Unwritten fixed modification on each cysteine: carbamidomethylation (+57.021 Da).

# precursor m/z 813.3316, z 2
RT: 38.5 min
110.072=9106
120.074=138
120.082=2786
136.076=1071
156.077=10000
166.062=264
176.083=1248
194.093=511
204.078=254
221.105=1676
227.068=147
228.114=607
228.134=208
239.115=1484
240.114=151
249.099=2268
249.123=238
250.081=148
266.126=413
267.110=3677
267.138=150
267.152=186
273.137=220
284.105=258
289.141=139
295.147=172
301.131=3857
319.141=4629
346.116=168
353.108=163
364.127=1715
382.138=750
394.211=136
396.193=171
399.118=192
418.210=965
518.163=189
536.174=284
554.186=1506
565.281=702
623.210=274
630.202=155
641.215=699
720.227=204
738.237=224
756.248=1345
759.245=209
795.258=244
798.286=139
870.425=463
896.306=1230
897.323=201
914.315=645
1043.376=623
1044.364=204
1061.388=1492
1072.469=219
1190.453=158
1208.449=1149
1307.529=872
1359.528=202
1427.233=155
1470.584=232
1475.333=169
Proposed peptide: HEDGDSN[Deamidated]GTFFVYH (prob. 0.99)
Mods: deamidation on N7
Formula: C72H92N18O26
Calculated mass: 1624.6430 Da
Intensity explained: 87%
Cleavages seen: 10 of 13
From protein: Alpha-globin transcription factor CP2 (TFCP2, Q12800)
Measured neutral mass: 1624.649 Da
What each peak is: 156.077: y1+, 110.072: immonium H, 319.141: y2+, 301.131: y2-H2O+, 267.110: b2+, 120.082: immonium F, 249.099: b2-H2O+, 364.127: b3-H2O+, 554.186: b5+, 1061.388: b10+, 239.115: a2+, 756.248: b7+, 896.306: b9-H2O+, 1208.449: b11+, 136.076: immonium Y, 418.210: y3+, 1307.529: b12+, 382.138: b3+, 565.281: y4+, 641.215: b6+, 914.315: b9+, 1043.376: b10-H2O+, 870.425: y7+, 536.174: b5-H2O+, 623.210: b6-H2O+, 795.258: b8-H2O+, 249.123: internal-TF, 1470.584: b13+, 738.237: b7-H2O+, 1072.469: y9+, 1044.364: b10-NH3+, 267.152: internal-FF-CO, 295.147: internal-FF, 396.193: internal-TFF, 1190.453: b11-H2O+, 394.211: internal-FFV

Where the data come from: Source organism: Homo sapiens. Fragmentation = HCD.